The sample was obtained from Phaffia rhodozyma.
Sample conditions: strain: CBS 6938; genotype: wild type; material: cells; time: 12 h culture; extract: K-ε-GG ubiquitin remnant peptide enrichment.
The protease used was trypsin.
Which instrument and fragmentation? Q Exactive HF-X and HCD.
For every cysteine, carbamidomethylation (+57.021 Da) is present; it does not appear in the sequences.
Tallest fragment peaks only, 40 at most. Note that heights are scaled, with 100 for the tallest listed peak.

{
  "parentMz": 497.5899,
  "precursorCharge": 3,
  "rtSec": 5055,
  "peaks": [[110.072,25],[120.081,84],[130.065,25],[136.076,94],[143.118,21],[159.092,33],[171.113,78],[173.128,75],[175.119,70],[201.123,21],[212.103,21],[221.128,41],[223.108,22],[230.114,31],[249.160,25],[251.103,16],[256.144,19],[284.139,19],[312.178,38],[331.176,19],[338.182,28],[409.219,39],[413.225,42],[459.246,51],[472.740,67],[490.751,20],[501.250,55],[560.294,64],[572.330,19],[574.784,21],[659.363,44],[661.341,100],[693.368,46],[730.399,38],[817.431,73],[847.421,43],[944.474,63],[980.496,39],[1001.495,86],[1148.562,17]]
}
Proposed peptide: LGATFGPWTFTHR
Est. probability: 0.99
Theoretical neutral mass: 1489.7466 Da
Intensity explained: 59%
Bonds covered: 10 of 12
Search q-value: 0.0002
Residues whose order the peaks leave open: L1-G2, A3-T4
Explained peaks: 110.072: H immonium, 120.081: F immonium, 143.118: a2, 159.092: W immonium, 171.113: b2, 175.119: y1, 212.103: internal GAT-H2O, 230.114: internal GAT, 256.144: internal PW-CO, 284.139: internal PW, 312.178: y2, 331.176: y5²⁺, 413.225: y3, 472.740: y7²⁺, 501.250: y8²⁺, 560.294: y4, 574.784: y9²⁺, 661.341: y5, 847.421: y6, 944.474: y7, 1001.495: y8, 1148.562: y9